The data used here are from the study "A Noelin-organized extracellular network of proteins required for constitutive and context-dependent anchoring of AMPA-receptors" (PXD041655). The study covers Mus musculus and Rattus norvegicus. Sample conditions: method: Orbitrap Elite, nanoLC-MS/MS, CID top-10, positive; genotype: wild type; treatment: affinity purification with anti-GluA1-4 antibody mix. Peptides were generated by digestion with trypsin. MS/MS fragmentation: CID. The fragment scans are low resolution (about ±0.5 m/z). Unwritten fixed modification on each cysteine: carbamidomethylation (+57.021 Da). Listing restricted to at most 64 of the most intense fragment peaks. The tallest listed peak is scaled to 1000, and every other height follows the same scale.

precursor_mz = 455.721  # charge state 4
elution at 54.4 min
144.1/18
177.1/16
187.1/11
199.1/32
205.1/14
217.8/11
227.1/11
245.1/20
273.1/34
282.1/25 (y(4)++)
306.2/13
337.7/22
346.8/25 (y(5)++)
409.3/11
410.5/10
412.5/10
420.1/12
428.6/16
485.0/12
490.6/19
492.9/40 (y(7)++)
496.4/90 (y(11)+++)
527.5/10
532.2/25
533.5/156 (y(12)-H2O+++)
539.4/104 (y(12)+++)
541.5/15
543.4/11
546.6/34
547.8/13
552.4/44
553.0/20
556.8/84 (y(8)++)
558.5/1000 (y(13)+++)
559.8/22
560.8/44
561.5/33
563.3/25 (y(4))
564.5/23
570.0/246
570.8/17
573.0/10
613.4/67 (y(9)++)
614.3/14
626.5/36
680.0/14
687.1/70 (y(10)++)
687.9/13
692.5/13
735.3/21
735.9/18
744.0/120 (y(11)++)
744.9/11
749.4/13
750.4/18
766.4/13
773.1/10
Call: FGENFIKYEEEMRK
How sure: firm, 99%
Competing matches: nothing close
Modified residues: none | Explained intensity: 63% | Cleavages seen: 9 of 13 | Precursor neutral mass: 1818.855 Da